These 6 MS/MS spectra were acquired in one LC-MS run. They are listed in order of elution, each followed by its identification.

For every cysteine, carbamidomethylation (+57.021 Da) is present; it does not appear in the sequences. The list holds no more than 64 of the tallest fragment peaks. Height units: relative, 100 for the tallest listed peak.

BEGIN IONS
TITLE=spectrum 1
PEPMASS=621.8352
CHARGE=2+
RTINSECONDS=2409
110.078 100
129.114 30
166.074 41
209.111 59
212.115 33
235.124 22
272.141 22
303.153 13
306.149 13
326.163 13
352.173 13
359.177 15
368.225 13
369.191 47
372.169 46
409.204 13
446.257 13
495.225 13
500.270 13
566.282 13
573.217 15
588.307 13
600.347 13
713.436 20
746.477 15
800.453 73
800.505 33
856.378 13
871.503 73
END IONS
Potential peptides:
1) YAHASLITPNR	0.90
Peak assignments:
y5 600.347
y6 713.436
y7 800.453
y8 871.503
b3 372.169
y3-NH3 369.191
immonium R 129.114

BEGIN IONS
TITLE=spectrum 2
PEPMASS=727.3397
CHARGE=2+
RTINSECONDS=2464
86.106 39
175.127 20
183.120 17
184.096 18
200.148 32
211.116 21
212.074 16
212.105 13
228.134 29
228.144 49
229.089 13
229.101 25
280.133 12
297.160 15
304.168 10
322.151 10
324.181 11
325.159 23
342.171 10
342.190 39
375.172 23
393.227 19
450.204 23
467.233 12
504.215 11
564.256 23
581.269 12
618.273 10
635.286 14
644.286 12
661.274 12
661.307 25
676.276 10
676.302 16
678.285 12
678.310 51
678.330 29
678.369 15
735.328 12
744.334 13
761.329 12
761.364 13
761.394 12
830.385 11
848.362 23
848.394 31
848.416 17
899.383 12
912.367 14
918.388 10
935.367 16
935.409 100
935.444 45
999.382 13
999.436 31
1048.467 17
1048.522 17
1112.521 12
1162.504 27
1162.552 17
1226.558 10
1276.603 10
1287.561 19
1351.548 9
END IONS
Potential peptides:
1) INNLSSM[Oxidation]PNYER	0.90
Peak assignments:
y2 304.168
y3 467.233
y4 581.269
y5 678.330
y8 999.436
y9 1112.521
y10 1226.558
b2 228.134
b3 342.171
y3-NH3 450.204
y4-NH3 564.256
y5-NH3 661.307
y6-CH4SO 761.364
y7-CH4SO 848.394
y9-CH4SO 1048.522
y11-CH4SO 1276.603
b3-NH3 325.159

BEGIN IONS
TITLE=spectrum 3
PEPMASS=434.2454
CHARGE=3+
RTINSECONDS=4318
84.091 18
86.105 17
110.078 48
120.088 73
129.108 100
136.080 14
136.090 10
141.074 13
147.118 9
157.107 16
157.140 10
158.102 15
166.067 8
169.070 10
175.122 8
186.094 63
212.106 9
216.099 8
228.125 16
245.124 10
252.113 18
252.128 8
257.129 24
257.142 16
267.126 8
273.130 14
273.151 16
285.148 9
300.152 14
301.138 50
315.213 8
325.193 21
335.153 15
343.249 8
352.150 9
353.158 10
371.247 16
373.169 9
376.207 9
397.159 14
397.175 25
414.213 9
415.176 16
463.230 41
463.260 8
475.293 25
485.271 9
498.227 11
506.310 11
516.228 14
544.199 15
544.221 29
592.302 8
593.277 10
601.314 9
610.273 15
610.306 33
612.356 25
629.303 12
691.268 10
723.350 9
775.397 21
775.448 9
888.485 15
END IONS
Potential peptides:
1) GVANAIYHNTIK	0.90
Peak assignments:
y4 475.293
y5 612.356
y6 775.397
y7 888.485

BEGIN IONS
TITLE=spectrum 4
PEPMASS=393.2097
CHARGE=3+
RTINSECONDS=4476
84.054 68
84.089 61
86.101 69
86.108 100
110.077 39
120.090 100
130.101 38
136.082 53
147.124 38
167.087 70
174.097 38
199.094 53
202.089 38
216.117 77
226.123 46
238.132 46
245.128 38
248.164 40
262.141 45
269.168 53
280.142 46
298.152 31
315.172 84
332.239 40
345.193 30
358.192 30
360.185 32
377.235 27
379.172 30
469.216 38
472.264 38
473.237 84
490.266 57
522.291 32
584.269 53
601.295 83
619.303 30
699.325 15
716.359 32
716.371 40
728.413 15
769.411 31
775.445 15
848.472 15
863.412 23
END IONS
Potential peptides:
1) NSLFPEQNTK	0.95
Peak assignments:
y2 248.164
y4 490.266
y5 619.303
y6 716.359
y7 863.412
b3 315.172
y4-NH3 473.237
y5-H2O 601.295
y6-NH3 699.325

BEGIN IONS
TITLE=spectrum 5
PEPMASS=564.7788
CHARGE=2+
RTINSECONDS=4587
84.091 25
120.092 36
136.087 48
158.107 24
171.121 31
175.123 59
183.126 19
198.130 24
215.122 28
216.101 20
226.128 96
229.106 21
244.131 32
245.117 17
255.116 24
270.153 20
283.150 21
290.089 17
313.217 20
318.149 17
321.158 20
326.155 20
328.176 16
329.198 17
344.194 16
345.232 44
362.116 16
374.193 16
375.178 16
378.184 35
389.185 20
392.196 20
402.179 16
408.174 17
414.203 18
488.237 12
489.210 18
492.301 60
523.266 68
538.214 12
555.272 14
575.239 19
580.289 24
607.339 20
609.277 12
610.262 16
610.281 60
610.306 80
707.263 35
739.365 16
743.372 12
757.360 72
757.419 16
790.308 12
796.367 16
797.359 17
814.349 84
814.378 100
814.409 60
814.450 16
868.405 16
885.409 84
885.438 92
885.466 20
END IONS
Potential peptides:
1) GSVAGFSGAYGR	0.90
Peak assignments:
y5 523.266
y6 610.306
y7 757.360
y8 814.378
y9 885.409
b3 244.131
y3-NH3 378.184
y7-H2O 739.365
y8-H2O 796.367
y8-NH3 797.359
y9-NH3 868.405

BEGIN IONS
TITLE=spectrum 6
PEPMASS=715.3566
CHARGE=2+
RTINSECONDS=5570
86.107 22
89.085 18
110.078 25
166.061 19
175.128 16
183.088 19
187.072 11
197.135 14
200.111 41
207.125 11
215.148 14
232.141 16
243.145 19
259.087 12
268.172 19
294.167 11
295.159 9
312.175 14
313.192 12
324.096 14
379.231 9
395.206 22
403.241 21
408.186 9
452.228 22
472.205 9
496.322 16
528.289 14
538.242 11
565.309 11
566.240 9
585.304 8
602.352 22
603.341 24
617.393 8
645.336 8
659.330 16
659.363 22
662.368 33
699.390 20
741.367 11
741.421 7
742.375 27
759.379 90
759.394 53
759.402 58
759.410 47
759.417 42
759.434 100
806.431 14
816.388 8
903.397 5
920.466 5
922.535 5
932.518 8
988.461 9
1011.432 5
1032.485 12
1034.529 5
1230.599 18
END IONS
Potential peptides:
1) AQLENDPPLGYGR	0.99
Peak assignments:
y2 232.141
y3 395.206
y4 452.228
y5 565.309
y6 662.368
y7 759.417
y11 1230.599
b3 313.192
y6-NH3 645.336
y7-NH3 742.375

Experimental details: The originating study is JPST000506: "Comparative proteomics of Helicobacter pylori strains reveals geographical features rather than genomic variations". Recorded for this sample: organism: Helicobacter pylori. Cleavage enzyme: trypsin.